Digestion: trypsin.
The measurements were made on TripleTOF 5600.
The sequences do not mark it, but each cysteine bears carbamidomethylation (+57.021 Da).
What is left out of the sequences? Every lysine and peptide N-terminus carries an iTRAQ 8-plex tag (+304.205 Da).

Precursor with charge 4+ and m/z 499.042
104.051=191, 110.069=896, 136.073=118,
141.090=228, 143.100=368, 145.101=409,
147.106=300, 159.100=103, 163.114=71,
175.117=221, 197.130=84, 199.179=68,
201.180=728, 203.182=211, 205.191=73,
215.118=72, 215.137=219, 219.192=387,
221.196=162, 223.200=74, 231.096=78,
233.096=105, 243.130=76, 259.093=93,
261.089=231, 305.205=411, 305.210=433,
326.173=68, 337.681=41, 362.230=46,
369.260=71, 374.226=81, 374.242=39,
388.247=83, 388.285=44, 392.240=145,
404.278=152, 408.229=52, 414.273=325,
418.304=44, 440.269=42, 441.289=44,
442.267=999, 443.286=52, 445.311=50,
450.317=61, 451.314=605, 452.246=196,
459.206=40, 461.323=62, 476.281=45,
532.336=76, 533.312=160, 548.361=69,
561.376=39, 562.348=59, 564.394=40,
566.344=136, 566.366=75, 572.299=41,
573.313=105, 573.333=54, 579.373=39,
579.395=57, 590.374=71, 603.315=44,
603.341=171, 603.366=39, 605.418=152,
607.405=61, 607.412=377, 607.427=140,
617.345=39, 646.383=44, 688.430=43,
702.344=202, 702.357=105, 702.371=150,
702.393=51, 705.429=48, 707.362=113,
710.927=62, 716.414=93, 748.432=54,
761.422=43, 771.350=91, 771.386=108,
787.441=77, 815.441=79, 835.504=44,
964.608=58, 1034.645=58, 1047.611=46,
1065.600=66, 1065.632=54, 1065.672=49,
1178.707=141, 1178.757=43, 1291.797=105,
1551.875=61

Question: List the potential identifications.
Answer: HMEIITEIDKR
Estimated confidence: near certain
Alternative assignments: none in contention

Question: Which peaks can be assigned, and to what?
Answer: 442.267 = b1, 110.069 = immonium H, 607.412 = y2, 414.273 = a1, 175.117 = y1, 104.051 = immonium M, 533.312 = y6++, 1178.707 = y7, 702.357 = b3, 1291.797 = y8, 573.313 = b2, 815.441 = b4, 787.441 = a4, 710.927 = y9++, 1551.875 = y10, 1065.632 = y6, 408.229 = b4++, 702.393 = y9-NH3++, 705.429 = y3-NH3, 1047.611 = y6-H2O, 459.206 = internal TEID

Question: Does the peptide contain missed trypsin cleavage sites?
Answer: Missed cleavages: 1; C-terminal to K10.